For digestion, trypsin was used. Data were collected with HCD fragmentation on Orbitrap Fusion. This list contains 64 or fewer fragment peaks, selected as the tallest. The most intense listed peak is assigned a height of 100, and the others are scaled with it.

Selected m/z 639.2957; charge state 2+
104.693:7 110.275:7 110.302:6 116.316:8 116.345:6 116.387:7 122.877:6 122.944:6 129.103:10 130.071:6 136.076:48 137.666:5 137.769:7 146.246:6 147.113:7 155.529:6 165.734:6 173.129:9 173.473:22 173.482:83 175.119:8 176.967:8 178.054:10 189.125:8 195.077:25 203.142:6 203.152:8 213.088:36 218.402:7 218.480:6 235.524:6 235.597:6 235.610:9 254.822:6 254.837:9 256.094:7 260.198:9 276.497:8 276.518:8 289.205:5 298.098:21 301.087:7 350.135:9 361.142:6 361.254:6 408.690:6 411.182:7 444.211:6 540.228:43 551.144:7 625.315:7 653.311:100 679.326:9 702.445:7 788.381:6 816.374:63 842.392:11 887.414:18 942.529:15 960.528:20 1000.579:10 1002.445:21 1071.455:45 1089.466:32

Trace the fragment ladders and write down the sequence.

The precursor at m/z 639.2957 with charge 2+ has a neutral mass of 1276.577 Da.

b ions in order from the N-terminus, measured from a proton (1.007):
b2 298.098: +297.091 = a mass that would fit C(+57.02) + H
b3 411.182: +113.084 = L/I
b4 540.228: +129.046 = E
b5 653.311: +113.083 = L/I
b6 816.374: +163.063 = Y
b7 887.414: +71.040 = A
b8 1002.445: +115.031 = D
b9 1089.466: +87.021 = S
Delta mass, final b ion to full peptide (MH+ minus water): 170.11 = a mass that would fit A + V, or G + L/I

Reading, N- to C-terminus: [gap 297.091]LELYADS[gap 170.11] (unresolved stretches are given as masses). Read L as L or I.

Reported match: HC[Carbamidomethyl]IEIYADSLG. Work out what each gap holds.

- HC[Carbamidomethyl]: calculated 297.090, observed 297.091
- LG: calculated 170.106, observed 170.11
Whole peptide: calculated 1276.576 Da, measured 1276.577.

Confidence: very strong, 99%
Assigned peaks: 653.31 [b5] | 816.37 [b6] | 136.08 [Y immonium] | 1071.46 [b9-H2O] | 540.23 [b4] | 1089.47 [b9] | 298.10 [b2] | 1002.45 [b8] | 887.41 [b7] | 350.14 [int(YAD)] | 189.13 [y2] | 411.18 [b3] | 625.32 [a5] | 444.21 [b7++] | 788.38 [a6] | 408.69 [b6++]